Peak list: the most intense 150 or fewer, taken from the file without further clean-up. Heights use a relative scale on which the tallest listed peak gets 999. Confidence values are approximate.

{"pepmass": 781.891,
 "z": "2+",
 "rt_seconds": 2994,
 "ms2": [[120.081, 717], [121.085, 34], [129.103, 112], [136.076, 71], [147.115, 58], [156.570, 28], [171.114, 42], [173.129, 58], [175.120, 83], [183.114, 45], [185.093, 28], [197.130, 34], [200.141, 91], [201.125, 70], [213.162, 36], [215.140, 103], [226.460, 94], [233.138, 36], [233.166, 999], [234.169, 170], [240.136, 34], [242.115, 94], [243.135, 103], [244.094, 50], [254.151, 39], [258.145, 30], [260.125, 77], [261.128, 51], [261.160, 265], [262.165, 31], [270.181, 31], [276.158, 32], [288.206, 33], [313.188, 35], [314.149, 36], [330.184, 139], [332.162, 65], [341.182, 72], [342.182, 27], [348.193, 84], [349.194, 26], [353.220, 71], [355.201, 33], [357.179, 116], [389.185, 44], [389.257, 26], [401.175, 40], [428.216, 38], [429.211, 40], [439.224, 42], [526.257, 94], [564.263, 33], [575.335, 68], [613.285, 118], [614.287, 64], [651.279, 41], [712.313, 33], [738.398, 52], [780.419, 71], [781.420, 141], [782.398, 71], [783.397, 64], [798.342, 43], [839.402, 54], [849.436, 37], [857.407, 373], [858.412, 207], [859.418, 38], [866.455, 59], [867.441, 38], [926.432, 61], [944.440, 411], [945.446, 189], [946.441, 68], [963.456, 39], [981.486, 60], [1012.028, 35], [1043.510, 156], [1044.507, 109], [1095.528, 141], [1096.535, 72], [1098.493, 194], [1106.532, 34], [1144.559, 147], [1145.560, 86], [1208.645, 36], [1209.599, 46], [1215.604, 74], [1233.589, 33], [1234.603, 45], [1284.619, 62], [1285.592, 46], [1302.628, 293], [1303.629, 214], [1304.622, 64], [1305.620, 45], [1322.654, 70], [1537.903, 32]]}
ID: FISATVSPFSSYEK (99%)
Formula: C73H107N15O23
Calculated mass: 1561.7664 Da
Measured neutral mass: 1561.767 Da
Stretches of unproven order: F1-I2, P8-F9
Annotated peaks:
mz,ion
147.115,y1
276.158,y2
439.224,y3
526.257,y4
613.285,y5
857.407,y7
429.211,y7++
944.440,y8
1043.510,y9
1144.559,y10
1215.604,y11
1302.628,y12
261.160,b2
348.193,b3
129.103,y1-H2O
258.145,y2-H2O
839.402,y7-H2O
926.432,y8-H2O
564.263,y10-NH3++
1284.619,y12-H2O
1285.592,y12-NH3
330.184,b3-H2O
233.166,a2
173.129,int IS-CO
183.114,int IS-H2O
185.093,int SP
201.125,int IS
242.115,int SAT-H2O
260.125,int SAT
314.149,int SPF-H2O
332.162,int SPF
120.081,F immonium
136.076,Y immonium
121.085,F immonium M+1
234.169,a2 M+1
262.165,b2 M+1
349.194,b3 M+1
614.287,y5 M+1
858.412,y7 M+1
859.418,y7 M+2
945.446,y8 M+1
946.441,y8 M+2
1044.507,y9 M+1
1145.560,y10 M+1
1303.629,y12 M+1
1304.622,y12 M+2
1305.620,y12 M+3

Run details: Digestion of the proteins employed trypsin. Fragmentation: HCD.